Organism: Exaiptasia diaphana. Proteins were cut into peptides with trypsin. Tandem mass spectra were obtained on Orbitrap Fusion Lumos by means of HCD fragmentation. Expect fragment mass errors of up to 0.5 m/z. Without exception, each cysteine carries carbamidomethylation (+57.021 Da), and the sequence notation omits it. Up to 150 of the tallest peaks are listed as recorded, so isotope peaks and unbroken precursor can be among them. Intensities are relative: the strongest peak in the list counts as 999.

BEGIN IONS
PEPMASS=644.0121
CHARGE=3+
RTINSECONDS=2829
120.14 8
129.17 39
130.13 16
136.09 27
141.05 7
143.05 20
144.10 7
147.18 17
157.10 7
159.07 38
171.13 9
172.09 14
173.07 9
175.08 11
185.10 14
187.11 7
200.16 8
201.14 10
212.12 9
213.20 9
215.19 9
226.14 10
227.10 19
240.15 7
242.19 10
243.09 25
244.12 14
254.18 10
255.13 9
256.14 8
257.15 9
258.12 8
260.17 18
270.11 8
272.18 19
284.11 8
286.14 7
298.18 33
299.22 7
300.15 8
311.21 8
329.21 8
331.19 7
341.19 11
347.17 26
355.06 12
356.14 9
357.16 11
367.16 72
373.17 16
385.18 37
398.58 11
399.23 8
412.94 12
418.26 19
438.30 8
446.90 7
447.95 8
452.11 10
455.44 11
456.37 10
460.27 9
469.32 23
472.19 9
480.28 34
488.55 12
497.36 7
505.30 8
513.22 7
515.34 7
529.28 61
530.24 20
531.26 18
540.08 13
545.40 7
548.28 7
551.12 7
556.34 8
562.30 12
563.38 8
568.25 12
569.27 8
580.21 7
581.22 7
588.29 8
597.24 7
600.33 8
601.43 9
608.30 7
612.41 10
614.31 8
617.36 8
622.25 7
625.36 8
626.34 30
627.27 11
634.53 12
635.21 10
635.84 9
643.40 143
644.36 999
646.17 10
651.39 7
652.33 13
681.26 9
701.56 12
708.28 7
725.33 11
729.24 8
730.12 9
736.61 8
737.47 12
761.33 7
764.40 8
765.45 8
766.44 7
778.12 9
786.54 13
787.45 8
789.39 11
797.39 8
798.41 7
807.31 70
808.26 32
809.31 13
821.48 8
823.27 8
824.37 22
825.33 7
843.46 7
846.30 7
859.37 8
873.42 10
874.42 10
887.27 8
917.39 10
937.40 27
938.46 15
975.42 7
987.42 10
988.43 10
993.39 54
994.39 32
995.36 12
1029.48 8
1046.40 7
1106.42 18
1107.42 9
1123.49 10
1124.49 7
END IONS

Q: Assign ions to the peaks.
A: [(175.08, "y1 +R"), (272.18, "y2 +P"), (373.17, "y3 +T"), (472.19, "y4 +V"), (529.28, "y5 +G"), (807.31, "y7 +YD"), (993.39, "y8 +W"), (497.36, "y8^2+"), (1106.42, "y9 +L"), (257.15, "b2 +KK"), (129.17, "b2^2+"), (597.24, "b5 +PNE"), (725.33, "b6 +Q"), (824.37, "b7 +V"), (937.40, "b8 +L"), (469.32, "b8^2+"), (1123.49, "b9 +W"), (562.30, "b9^2+"), (708.28, "b6-NH3"), (136.09, "imm Y"), (159.07, "imm W"), (530.24, "y5 isotope"), (808.26, "y7 isotope"), (825.33, "b7 isotope"), (938.46, "b8 isotope"), (994.39, "y8 isotope"), (1107.42, "y9 isotope"), (1124.49, "b9 isotope")]

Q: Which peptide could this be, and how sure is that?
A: KKPNEQVLWYDGVTPR (confidence 99%)

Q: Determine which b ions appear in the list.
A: b2, b5, b6, b7, b8 and b9.

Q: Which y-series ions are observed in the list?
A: y1, y2, y3, y4, y5, y7, y8 and y9.